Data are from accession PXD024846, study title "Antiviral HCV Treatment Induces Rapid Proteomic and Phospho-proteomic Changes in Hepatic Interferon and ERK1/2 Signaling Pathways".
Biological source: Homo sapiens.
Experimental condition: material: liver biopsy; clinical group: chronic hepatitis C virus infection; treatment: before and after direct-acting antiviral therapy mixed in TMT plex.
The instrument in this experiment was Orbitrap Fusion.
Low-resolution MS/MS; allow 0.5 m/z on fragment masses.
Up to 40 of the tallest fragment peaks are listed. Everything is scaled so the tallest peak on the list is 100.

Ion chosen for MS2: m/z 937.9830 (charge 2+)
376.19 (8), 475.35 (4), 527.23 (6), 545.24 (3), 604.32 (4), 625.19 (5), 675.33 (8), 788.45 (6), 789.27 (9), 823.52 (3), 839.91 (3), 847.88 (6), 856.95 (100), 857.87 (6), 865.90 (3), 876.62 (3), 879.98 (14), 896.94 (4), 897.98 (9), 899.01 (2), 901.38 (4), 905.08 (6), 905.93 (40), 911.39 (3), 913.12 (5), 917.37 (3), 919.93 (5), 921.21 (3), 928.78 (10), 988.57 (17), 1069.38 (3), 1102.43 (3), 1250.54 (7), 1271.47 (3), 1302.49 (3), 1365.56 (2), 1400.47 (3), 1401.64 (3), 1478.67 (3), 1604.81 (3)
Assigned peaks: 376.19 = y_1; 475.35 = y_2; 527.23 = b_3-98; 604.32 = y_3; 625.19 = b_3; 675.33 = y_4; 788.45 = y_5; 789.27 = b_5-98; 901.38 = y_6; 928.78 = precursor-18^2; 988.57 = y_7; 1069.38 = b_7-18; 1102.43 = b_8-98; 1250.54 = y_9; 1271.47 = b_9; 1302.49 = b_10-98; 1365.56 = y_10; 1400.47 = b_10; 1401.64 = b_11-98; 1478.67 = y_11
Hits:
1. (tmt)-S(ph)LDM(ox)DSIIAEVK(tmt) (confidence 0.99)
Monoisotopic mass: 1873.9514 Da; Error: +0.0 ppm; Cleavages seen: 10 of 11; Observed mass: 1873.951 Da; Order not shown by the fragments: M4-D5